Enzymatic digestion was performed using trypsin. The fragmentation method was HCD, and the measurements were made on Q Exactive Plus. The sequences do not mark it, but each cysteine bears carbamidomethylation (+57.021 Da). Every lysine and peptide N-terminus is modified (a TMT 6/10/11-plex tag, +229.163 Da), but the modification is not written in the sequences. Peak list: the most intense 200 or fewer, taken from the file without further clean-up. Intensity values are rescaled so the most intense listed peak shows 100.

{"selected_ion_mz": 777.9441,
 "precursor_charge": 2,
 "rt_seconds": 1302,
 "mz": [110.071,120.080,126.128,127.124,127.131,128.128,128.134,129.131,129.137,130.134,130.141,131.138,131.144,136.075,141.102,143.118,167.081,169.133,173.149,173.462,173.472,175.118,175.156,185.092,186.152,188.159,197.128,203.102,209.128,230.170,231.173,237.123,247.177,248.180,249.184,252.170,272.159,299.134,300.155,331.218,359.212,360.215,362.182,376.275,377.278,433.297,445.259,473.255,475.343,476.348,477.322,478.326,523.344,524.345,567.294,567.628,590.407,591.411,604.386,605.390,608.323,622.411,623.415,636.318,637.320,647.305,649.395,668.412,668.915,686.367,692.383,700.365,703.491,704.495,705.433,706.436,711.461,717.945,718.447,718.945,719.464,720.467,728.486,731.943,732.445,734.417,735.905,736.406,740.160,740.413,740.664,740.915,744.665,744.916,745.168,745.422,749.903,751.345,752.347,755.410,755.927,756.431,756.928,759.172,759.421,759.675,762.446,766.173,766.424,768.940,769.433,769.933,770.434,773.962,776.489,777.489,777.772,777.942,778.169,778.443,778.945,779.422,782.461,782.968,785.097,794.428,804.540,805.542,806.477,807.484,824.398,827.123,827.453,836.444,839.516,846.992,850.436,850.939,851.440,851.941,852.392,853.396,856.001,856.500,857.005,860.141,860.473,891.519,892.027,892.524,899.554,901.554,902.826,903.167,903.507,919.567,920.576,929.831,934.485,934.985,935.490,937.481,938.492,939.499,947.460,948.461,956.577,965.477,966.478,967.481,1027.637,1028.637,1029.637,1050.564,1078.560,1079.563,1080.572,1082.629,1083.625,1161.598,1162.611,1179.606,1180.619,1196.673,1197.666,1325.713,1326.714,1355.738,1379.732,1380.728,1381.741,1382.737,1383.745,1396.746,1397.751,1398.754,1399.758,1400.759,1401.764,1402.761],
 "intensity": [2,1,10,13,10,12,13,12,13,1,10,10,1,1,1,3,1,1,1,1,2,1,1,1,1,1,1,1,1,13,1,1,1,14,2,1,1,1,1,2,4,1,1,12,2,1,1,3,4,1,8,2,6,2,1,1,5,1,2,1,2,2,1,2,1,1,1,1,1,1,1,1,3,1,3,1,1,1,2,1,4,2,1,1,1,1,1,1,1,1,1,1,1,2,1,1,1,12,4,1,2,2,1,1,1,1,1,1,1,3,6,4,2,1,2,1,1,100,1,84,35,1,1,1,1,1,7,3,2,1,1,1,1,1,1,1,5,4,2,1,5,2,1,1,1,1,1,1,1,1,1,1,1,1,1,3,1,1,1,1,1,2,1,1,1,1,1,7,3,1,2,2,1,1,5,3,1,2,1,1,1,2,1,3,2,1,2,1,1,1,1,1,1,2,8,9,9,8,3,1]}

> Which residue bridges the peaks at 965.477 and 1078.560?
A difference of 113.083 is observed; it matches leucine or isoleucine (L/I), residue mass 113.084.

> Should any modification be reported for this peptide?
Nope.

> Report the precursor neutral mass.
1553.874 Da, obtained as 2 × (m/z − 1.00728).

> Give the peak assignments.
reporter ion 126.128, reporter ion 127.124, reporter ion 127.131, reporter ion 128.128, reporter ion 128.134, reporter ion 129.131, reporter ion 129.137, reporter ion 130.134, reporter ion 130.141, reporter ion 131.138, reporter ion 131.144, imm Y 136.075, tag ion 230.170, tag ion M+1 231.173, a1+ 331.218, b1+ 359.212, b1+ M+1 360.215, y1+ 376.275, y1+ M+1 377.278, a2+ 445.259, b2+ 473.255, y2+ 477.322, y2+ M+1 478.326, y3+ 590.407, y3+ M+1 591.411, a3+ 608.323, b3+ 636.318, b3+ M+1 637.320, y4+ 703.491, y4+ M+1 704.495, b4+ 751.345, b4+ M+1 752.347, precursor-H2O++ 768.940, precursor-NH3++ 769.433, precursor-NH3++ M+1 769.933, precursor-NH3++ M+2 770.434, precursor++ 777.942, precursor++ M+1 778.443, precursor++ M+2 778.945, y5+ 804.540, y5+ M+1 805.542, a5+ 824.398, b5+ 852.392, b5+ M+1 853.396, y6-H2O+ 901.554, y6+ 919.567, y6+ M+1 920.576, a6+ 937.481, a6+ M+1 938.492, a6+ M+2 939.499, b6-H2O+ 947.460, b6-H2O+ M+1 948.461, b6+ 965.477, b6+ M+1 966.478, b6+ M+2 967.481, a7+ 1050.564, b7+ 1078.560, b7+ M+1 1079.563, b7+ M+2 1080.572, y7+ 1082.629, y7+ M+1 1083.625, b8-H2O+ 1161.598, b8-H2O+ M+1 1162.611, b8+ 1179.606, b8+ M+1 1180.619, y8+ 1196.673, y8+ M+1 1197.666

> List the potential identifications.
1. ENYDTLITK, 0.99